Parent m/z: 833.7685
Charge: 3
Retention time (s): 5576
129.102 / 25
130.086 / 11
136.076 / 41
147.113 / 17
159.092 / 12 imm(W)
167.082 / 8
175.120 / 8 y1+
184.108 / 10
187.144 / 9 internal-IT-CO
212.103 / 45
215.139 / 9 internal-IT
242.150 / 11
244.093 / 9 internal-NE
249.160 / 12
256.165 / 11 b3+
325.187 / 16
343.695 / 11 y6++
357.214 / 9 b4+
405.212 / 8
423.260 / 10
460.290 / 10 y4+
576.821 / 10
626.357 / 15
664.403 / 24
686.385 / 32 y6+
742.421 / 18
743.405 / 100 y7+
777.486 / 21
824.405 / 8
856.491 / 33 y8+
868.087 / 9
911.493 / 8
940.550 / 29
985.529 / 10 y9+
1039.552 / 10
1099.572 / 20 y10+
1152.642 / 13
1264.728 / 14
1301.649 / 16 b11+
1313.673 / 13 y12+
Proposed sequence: AAITSWWEKIDVNEIGPQ(+0.98)ALTR
Est. probability: 95%
Formula: C113H175N29O35; Monoisotopic mass: 2498.2805 Da; Precursor mass error: +1.3 ppm; Share of listed intensity explained: 44%; Bonds covered: 11 of 21; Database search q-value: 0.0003; Precursor neutral mass: 2498.284 Da; Order not shown by the fragments: A1-I3, S5-I10, P17-Q18, A19-T21

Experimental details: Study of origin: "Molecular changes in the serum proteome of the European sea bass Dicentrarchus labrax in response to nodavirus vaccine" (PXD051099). The biological source of the sample is Dicentrarchus labrax. Experimental condition: material: blood serum. Digest: trypsin. Acquisition was done on Orbitrap Exploris 480.